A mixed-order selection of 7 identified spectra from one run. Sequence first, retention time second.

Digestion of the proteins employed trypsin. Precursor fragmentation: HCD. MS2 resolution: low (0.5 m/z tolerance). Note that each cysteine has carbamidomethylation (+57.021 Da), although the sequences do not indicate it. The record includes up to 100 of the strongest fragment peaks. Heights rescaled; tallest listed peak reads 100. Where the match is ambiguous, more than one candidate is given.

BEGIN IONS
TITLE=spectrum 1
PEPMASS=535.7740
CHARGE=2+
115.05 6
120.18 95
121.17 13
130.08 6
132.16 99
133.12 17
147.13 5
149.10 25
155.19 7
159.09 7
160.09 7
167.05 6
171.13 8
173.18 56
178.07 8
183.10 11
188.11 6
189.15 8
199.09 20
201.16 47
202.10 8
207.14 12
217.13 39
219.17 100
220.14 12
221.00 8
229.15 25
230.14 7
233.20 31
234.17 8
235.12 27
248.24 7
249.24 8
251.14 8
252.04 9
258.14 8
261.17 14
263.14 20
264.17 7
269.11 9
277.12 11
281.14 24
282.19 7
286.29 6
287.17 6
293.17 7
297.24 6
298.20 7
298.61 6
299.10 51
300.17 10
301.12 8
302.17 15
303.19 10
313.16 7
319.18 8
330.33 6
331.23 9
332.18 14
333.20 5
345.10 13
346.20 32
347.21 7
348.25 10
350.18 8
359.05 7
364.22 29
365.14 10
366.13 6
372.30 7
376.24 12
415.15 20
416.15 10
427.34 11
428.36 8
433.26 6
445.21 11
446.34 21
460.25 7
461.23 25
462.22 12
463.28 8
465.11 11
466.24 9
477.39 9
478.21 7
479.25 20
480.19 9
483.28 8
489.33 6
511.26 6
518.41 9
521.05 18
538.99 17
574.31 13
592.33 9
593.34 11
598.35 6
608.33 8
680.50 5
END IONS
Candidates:
* IDFSEFLSL [99%]
Peak identities:
y2 219.17
y1 132.16
immonium F 120.18
a2 201.16
b2 229.15
y4 479.25
y3 332.18
b5-H2O 574.31
b3 376.24
b4-H2O 445.21
a3 348.25
b5 592.33
b4 463.28
y5 608.33
Elution time: 107.2 minutes

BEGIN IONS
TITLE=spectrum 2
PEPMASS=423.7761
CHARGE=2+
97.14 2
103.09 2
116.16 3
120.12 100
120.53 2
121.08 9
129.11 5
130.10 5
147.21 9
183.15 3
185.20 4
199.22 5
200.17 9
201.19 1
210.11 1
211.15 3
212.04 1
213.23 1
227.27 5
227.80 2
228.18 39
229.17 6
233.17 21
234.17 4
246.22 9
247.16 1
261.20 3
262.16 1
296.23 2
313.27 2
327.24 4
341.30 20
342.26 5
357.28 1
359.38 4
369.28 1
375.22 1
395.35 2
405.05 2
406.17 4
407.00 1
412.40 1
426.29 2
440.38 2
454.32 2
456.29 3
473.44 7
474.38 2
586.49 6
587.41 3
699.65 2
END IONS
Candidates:
* FLINLVK [99%]
Peak identities:
y2-H2O 228.18
a2 233.17
y3-H2O 341.30
y1 147.21
y2 246.22
y4 473.44
y5 586.49
y1-NH3 130.10
y1-H2O 129.11
y3 359.38
b2 261.20
y4-NH3 456.29
y4 M+1 474.38
Elution time: 73.5 minutes

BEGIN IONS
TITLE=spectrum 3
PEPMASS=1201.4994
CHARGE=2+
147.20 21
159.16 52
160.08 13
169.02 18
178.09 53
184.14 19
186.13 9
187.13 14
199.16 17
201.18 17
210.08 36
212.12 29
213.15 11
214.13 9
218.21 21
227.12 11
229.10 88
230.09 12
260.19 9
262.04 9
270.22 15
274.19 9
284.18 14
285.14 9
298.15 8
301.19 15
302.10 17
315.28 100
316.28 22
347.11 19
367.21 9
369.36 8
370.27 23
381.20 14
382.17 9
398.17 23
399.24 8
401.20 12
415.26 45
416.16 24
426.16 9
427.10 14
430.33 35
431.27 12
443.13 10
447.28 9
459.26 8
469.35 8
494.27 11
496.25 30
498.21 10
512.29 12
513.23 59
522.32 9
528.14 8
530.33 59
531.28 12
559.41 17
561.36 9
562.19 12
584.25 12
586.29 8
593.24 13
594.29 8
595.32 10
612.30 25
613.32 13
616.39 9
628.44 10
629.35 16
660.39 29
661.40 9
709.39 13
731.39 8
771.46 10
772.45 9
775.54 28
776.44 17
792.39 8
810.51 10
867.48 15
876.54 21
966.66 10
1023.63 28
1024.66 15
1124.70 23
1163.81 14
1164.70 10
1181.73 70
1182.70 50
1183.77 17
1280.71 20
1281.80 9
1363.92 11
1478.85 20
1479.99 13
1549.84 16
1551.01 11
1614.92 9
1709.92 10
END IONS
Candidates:
* NNWDVCADM(ox)VGTFTDTEDPAK [99%]
Peak identities:
y3 315.28
b2 229.10
y11 1181.73
b4-NH3 513.23
b4 530.33
immonium W 159.16
y11 M+1 1182.70
b3 415.26
y4 430.33
y6 660.39
b2-NH3 212.12
y9 1023.63
y7 775.54
b5-NH3 612.30
b3-NH3 398.17
y10 1124.70
y8 876.54
y1 147.20
y2 218.21
y12 1280.71
y5 559.41
y7 M+1 776.44
a2 or y2-NH3 201.18
b5 629.35
y9 M+1 1024.66
b5-NH3 M+1 613.32
y4 M+1 431.27
b4-H2O 512.29
b4 M+1 531.28
b6-H2O 771.46
y12 M+1 1281.80
y6 M+1 661.40
b3-NH3 M+1 399.24
Elution time: 68.9 minutes

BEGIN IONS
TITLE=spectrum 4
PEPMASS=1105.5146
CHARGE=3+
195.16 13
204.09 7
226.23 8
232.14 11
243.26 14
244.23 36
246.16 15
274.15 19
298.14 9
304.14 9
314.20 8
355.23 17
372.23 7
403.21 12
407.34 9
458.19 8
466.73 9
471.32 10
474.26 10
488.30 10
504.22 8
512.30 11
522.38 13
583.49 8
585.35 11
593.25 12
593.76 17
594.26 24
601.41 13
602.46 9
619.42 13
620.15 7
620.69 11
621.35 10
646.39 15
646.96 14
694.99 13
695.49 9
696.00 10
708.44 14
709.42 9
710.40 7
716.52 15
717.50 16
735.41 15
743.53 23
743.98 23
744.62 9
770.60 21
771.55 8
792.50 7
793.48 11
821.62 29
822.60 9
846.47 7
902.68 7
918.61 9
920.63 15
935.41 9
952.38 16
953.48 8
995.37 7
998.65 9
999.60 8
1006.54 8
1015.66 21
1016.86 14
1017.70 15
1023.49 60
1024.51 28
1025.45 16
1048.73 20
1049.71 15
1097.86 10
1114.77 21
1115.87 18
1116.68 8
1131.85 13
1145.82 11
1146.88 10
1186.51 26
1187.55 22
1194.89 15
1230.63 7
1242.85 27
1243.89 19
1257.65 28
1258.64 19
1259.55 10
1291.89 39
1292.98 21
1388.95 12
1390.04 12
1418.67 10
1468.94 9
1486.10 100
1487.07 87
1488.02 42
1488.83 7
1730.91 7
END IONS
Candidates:
* HCCYNGCAYACLEAVPPPPVLDWLVQPK [99%]
Peak identities:
y13 1486.10
y13 M+1 1487.07
b8 1023.49
y11 1291.89
y2 244.23
b8 M+1 1024.51
b10 1257.65
b9 1186.51
y13(2+) 743.53
b9 M+1 1187.55
y11 M+1 1292.98
y6 770.60
b10 M+1 1258.64
b9(2+) 593.76
b7 952.38
b5 735.41
y10 1194.89
y12(2+) 694.99
y12 1388.95
y12 M+1 1390.04
b8(2+) 512.30
y4 471.32
y9 1097.86
b4 621.35
b2 298.14
y13-NH3 1468.94
y8 998.65
b7-NH3 935.41
b3 458.19
b7 M+1 953.48
y6 M+1 771.55
a8 995.37
y3 372.23
b14 1730.91
b6 792.50
Elution time: 101.5 minutes

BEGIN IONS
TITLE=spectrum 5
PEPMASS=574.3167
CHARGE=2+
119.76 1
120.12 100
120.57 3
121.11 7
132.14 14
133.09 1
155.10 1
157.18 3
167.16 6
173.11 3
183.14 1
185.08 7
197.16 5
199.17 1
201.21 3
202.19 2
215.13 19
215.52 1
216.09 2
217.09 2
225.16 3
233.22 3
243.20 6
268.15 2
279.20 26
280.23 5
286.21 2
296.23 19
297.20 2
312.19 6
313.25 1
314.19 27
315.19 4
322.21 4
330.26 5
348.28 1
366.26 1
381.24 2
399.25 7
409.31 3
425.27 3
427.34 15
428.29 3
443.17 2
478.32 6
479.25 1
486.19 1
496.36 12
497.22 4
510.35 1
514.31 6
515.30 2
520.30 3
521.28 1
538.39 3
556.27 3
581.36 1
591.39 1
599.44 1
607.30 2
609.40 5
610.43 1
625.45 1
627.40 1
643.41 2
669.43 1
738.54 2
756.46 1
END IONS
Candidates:
* ELPSEISIFL [99%]
Peak identities:
immonium F 120.12
y2 279.20
a2 215.13
b4 427.34
y1 132.14
a4 399.25
a3 312.19
b2 243.20
b3-H2O 322.21
b4-H2O 409.31
b5-H2O 538.39
b4 M+1 428.29
b2-H2O 225.16
b5 556.27
Elution time: 102.6 minutes

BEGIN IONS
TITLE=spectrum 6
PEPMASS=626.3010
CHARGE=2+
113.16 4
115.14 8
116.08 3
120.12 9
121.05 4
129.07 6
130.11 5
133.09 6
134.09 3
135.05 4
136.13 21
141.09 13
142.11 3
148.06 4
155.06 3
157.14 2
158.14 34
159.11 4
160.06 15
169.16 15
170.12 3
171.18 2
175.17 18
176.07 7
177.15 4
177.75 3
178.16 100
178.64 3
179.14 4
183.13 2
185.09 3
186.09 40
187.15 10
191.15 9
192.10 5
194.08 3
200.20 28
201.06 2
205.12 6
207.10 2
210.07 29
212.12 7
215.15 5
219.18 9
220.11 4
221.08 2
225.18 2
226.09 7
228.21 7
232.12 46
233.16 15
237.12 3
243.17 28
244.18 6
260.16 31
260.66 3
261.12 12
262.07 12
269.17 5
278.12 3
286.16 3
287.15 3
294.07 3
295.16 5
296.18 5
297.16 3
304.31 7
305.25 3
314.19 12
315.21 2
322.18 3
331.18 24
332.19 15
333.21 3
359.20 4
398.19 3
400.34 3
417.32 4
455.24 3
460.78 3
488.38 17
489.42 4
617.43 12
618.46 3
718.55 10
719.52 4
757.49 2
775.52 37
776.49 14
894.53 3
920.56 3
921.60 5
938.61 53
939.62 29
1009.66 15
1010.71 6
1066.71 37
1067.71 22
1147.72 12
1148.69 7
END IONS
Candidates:
* NAGAYGTEALER [99%]
Peak identities:
y8 938.61
b2 186.09
y7 775.52
y10 1066.71
a2 158.14
y8 M+1 939.62
b3 243.17
y10 M+1 1067.71
immonium Y 136.13
y1 175.17
y4 488.38
y9 1009.66
b2-NH3 169.16
y7 M+1 776.49
b4 314.19
y6 718.55
b3-NH3 226.09
y2 304.31
y9 M+1 1010.71
y8-NH3 921.60
a3 215.15
y4 M+1 489.42
y3 417.32
y6 M+1 719.52
y3-NH3 400.34
b3-H2O 225.18
y7-H2O 757.49
Elution time: 38.6 minutes

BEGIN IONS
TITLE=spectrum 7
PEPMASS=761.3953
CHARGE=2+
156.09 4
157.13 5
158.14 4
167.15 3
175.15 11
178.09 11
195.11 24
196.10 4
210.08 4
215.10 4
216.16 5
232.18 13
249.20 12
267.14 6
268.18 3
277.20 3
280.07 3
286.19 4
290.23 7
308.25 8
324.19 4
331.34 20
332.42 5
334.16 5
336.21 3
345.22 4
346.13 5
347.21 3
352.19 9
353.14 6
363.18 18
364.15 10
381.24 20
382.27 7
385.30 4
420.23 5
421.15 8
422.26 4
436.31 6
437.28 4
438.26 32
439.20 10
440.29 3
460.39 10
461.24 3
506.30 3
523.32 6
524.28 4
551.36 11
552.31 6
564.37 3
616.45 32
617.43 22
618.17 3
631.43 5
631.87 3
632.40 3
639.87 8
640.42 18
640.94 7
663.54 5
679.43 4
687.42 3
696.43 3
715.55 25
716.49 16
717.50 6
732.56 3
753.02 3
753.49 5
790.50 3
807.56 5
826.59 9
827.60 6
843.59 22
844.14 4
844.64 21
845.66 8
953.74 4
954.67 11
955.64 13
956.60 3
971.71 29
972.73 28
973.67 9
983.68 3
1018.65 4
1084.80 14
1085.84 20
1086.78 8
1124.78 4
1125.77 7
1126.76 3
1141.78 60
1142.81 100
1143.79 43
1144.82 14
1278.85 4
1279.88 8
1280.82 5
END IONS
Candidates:
* NEHGIQQVGVEVGR [99%]
Peak identities:
y11 1141.78
y6 616.45
b4 438.26
y9 971.71
y7 715.55
y8 843.59
y3 331.34
b3 381.24
b3-H2O 363.18
y10 1084.80
y2 232.18
b5 551.36
y9-NH3 954.67
y1 175.15
y4 460.39
b4 M+1 439.20
y8-NH3 826.59
b4-NH3 421.15
y12(2+) 639.87
b3 M+1 382.27
y8-NH3 M+1 827.60
b5 M+1 552.31
b7 807.56
b4-H2O 420.23
a2 216.16
b6 679.43
y11-NH3 1124.78
y12 1278.85
y4 M+1 461.24
b7-NH3 790.50
Elution time: 39.6 minutes